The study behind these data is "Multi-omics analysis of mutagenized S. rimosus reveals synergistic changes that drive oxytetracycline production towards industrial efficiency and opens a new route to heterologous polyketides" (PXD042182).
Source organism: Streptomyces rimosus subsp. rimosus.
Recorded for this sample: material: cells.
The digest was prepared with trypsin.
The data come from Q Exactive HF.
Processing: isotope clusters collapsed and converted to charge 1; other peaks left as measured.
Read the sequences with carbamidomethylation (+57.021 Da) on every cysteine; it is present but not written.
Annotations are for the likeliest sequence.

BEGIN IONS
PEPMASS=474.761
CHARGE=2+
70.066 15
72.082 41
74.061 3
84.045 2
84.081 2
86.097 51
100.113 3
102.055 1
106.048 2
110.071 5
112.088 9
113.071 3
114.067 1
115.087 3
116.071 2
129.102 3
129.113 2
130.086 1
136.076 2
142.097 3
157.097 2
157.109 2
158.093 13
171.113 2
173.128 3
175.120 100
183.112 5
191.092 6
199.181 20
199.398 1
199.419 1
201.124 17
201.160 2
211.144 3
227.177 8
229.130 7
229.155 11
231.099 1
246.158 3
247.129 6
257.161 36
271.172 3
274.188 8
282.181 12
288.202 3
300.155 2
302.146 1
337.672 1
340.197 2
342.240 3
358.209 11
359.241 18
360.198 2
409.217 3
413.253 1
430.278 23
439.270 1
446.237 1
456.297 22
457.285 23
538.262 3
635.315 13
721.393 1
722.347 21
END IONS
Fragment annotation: 175.120 is y1 +R, 246.158 is y2 +A, 409.217 is y3 +Y, 538.262 is y4 +E, 635.315 is y5 +P, 722.347 is y6 +S, 227.177 is b2 +LI, 157.109 is y1-H2O, 158.093 is y1-NH3, 229.130 is y2-NH3, 199.181 is a2, 173.128 is internal IS-CO, 183.112 is internal IS-H2O, 201.124 is internal IS, 70.066 is imm(P), 84.045 is imm(E-H2O), 86.097 is imm(L/I), 102.055 is imm(E), 112.088 is imm(R-NH3), 129.113 is imm(R), 136.076 is imm(Y)
Proposed peptide: LISPEYAR [0.99]
PTMs: none
Formula: C43H69N11O13
Matched intensity: 51%
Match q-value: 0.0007
From protein: Acetate kinase (ackA, A0ABY3Z043)
Species: Streptomyces rimosus
Observed mass: 947.507 Da
Order not shown by the fragments: none